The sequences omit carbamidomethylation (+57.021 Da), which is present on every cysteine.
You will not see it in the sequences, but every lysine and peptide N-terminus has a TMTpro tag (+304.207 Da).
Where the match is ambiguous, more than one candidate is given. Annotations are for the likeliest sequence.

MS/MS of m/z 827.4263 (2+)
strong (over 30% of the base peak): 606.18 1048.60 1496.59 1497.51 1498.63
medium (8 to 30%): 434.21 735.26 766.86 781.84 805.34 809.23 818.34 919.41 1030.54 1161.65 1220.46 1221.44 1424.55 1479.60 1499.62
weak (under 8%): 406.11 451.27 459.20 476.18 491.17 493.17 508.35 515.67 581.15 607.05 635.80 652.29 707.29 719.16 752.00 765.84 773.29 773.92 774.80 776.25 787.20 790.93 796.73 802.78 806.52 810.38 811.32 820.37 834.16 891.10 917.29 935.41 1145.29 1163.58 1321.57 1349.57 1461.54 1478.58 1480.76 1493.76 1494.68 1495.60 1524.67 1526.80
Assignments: 493.17: y4, 820.37: y7 +TLI, 919.41: y8 +V, 1048.60: y9 +E, 1163.58: y10 +D, 1220.46: y11 +G, 434.21: b1 +E, 491.17: b2 +G, 735.26: b4 +DE, 834.16: b5 +V, 935.41: b6 +T, 1161.65: b8 +LI, 1321.57: b9 +C, 1479.60: b11 +SA, 476.18: y4-NH3, 917.29: b6-H2O, 1461.54: b11-H2O, 406.11: a1, 707.29: a4, 606.18: y5 or b3, 1030.54: b7-H2O or y9-H2O, 818.34: precursor-H2O²⁺, 1221.44: y11+i, 1480.76: b11+i
What it could be: {"EGDEVTLICSAR": "secure"}
Molecular formula: C62[13C]7H117N17[15N]2O25S | Precursor error: +1.0 ppm | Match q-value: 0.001 | Neutral mass: 1652.838 Da

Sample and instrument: Species: Homo sapiens. Enzyme: trypsin. Instrument and fragmentation method: Orbitrap Fusion Lumos, CID. Expect fragment mass errors of up to 0.5 m/z.